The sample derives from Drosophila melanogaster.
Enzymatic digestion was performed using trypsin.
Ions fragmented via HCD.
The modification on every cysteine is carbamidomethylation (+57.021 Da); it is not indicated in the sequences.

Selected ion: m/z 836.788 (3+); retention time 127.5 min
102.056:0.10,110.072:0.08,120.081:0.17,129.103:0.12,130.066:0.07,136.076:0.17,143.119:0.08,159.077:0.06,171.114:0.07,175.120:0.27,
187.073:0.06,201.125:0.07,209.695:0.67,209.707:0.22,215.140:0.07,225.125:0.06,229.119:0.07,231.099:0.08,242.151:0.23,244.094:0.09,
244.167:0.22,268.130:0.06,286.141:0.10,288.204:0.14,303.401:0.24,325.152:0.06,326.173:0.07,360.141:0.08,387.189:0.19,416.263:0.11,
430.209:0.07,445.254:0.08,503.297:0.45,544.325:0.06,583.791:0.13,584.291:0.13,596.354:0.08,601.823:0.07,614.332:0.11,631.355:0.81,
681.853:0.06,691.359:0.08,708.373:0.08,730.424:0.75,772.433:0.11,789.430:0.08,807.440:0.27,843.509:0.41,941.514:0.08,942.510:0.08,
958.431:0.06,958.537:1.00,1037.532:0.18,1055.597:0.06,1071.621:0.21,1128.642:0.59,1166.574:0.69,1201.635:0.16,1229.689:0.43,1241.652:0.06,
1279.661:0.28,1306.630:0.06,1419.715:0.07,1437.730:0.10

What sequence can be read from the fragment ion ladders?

Precursor record: m/z 836.788 | charge 3+ | neutral mass 2507.342 Da.

We read the y series from the C-terminus, starting from water plus a proton (19.018):
y1 175.120: +156.102 = R
y2 288.204: +113.084 = L/I
y3 416.263: +128.059 = Q
y4 503.297: +87.034 = S
y5 631.355: +128.058 = Q
y6 730.424: +99.069 = V
y7 843.509: +113.085 = L/I
y8 958.537: +115.028 = D
y9 1071.621: +113.084 = L/I
y10 1128.642: +57.021 = G
y11 1229.689: +101.047 = T
From the end of the y ladder to the whole peptide (MH+): 1278.66 = residues left unassigned

Stepping through the b ions from the N-terminus, beginning from a proton (1.007):
b2 242.151: +241.144 = a mass that would fit L/I + Q
b? 708.373: +466.222 = residues left unassigned
b? 807.440: +99.067 = V
b? 1037.532: +230.092 = a mass that would fit E + T, or M + V
b? 1166.574: +129.042 = E
b? 1279.661: +113.087 = L/I
b? 1437.730: +158.069 = a mass that would fit A + S, or G + T

The steps fix <gap 241.144><gap 466.222>V<gap 230.092>ELTGLDLVQSQLR, where a mass stands for residues that they leave open. L is written for L/I.

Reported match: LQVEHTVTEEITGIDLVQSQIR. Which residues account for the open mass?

241.144: LQ, 241.143 by calculation
466.222: VEHT, 466.218 by calculation
230.092: TE, 230.090 by calculation
Calculated mass 2507.323 Da; observed 2507.342 Da.

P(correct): 0.99
Peak annotations: 958.537 -> y8+, 631.355 -> y5+, 730.424 -> y6+, 1166.574 -> b10+, 1128.642 -> y10+, 503.297 -> y4+, 1229.689 -> y11+, 843.509 -> y7+, 1279.661 -> b11+, 175.120 -> y1+, 807.440 -> b7+, 242.151 -> b2+, 1071.621 -> y9+, 387.189 -> internal-TGID, 1037.532 -> b9+, 288.204 -> y2+, 584.291 -> b10++ iso1, 583.791 -> b10++, 416.263 -> y3+, 614.332 -> y5-NH3+, 1437.730 -> b13+, 286.141 -> internal-GID, 102.056 -> immonium E, 708.373 -> b6+, 789.430 -> b7-H2O+, 942.510 -> y17-H2O++, 143.119 -> internal-GI-CO, 360.141 -> internal-TEE, 110.072 -> immonium H, 941.514 -> y8-NH3+, 231.099 -> internal-TE, 229.119 -> internal-VE, 215.140 -> internal-IT, 201.125 -> internal-TV, 1419.715 -> b13-H2O+, 171.114 -> internal-GI, 159.077 -> internal-TG, 681.853 -> b12-H2O++, 225.125 -> b2-NH3+